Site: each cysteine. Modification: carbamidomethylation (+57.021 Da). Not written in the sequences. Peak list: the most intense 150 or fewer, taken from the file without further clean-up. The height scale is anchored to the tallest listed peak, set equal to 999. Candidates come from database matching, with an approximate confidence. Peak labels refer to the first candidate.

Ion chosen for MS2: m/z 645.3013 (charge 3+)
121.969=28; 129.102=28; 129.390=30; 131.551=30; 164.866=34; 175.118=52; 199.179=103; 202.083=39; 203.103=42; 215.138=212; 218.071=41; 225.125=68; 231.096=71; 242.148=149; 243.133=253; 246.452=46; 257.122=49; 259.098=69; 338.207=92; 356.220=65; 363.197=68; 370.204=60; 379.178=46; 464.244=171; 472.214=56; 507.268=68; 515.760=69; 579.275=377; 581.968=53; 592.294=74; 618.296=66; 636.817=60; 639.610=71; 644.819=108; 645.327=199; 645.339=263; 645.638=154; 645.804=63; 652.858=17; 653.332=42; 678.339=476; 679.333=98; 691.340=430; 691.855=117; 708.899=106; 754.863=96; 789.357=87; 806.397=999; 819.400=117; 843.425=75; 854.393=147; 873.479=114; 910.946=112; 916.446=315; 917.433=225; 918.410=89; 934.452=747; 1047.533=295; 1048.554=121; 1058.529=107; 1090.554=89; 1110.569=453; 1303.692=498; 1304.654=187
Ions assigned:
y1	175.118
y7	843.425
y9++	507.268
y10	1110.569
y13++	691.340
b2	202.083
Putative peptide: SNGFM(ox)PSSPGIGM(ox)HVEVR
Posterior probability: 40%
Could also be: something else (prob. 60%)

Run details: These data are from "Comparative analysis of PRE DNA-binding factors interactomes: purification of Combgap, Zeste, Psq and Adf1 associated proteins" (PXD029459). The sample was sourced from Drosophila melanogaster. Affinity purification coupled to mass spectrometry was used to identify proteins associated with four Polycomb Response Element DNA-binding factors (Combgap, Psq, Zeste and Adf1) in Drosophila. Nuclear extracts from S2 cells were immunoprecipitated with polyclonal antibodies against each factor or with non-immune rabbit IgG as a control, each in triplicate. The protease used was trypsin. MS instrument: Orbitrap Fusion Lumos.